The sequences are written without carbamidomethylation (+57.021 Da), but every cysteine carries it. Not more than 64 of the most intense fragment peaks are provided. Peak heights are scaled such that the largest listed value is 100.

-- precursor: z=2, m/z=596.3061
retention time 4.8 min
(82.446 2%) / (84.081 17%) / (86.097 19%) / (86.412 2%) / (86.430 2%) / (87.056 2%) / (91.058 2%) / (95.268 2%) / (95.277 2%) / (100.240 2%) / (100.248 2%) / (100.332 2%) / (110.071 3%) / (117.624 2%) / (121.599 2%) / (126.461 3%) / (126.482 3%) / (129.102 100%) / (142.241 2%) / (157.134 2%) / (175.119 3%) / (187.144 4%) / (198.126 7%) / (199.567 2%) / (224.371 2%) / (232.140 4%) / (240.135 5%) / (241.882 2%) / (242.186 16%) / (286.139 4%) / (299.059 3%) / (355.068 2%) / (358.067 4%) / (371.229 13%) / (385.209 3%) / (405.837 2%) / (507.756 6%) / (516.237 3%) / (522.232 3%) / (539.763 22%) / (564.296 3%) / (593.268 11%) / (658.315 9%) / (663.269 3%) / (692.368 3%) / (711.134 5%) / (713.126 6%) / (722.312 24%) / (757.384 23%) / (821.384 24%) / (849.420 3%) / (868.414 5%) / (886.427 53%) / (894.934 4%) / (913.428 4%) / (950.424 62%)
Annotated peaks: [(175.119, "y1 +R"), (522.232, "y4 +EM[+15.9949]A"), (593.268, "y5 +A"), (722.312, "y6 +E"), (821.384, "y7 +V"), (950.424, "y8 +E"), (539.763, "y9++ +K"), (242.186, "b2 +IK"), (371.229, "b3 +E"), (658.315, "y6-CH4SO"), (757.384, "y7-CH4SO"), (886.427, "y8-CH4SO"), (84.081, "imm K-NH3"), (86.097, "imm L/I")]
Rank 1: IKEVEAEM[+15.9949]AR, secure, 99%
Modifications: oxidation on M8
Theoretical neutral mass: 1190.5965 Da
Error: +0.9 ppm
Matched intensity: 57%
Bond coverage: 7 of 9
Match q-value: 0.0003
From protein: Ribosome-interacting GTPase 1 (SMACR_06440, A0A8S8ZH92)
Protein positions: 8-17
Protein's organism: Sordaria macrospora

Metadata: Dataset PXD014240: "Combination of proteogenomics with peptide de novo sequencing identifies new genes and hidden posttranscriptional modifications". Sample from Sordaria macrospora. Conditions of this sample: strain: R19027 (wild type); genotype: wild type; genome: PRJNA391581; material: mycelium; time: 7 days; medium: BMM liquid medium; method: trypsin digestion, pH 8. The sample was digested using trypsin.